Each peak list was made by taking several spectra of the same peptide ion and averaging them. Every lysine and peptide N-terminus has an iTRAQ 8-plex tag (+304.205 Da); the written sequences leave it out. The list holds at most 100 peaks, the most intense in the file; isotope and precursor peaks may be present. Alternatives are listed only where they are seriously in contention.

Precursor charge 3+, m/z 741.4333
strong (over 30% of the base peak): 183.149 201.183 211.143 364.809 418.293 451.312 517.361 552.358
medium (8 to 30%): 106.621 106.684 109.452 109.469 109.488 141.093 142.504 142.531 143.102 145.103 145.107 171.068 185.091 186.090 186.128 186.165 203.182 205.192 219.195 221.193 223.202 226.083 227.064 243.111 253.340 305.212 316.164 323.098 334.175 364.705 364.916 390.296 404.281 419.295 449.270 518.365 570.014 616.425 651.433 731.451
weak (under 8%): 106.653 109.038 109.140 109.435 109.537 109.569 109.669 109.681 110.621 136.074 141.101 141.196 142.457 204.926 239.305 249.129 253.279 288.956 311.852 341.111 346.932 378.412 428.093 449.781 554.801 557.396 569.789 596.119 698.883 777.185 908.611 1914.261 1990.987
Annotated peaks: {"451.312": "y1 +K", "552.358": "y2 +T", "651.433": "y3 +V", "418.293": "b1 +L", "517.361": "b2 +V", "616.425": "b3 +V", "731.451": "b4 +D", "390.296": "a1", "305.212": "tag ion", "419.295": "b1 isotope", "518.365": "b2 isotope"}
Call: LVVDTTANQDPLVTK [firm, 99%]
Modifications: only the fixed ones; Molecular formula: C84[13C]14H168N24[15N]2O31; Theoretical neutral mass: 2221.2779 Da; Explained intensity: 30%; From protein: Superoxide dismutase [Mn] 1, mitochondrial (MSD1, O81235); Species: Arabidopsis thaliana; Order not shown by the fragments: T5-L12

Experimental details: The sample material stems from Arabidopsis thaliana. Fragmentation by HCD.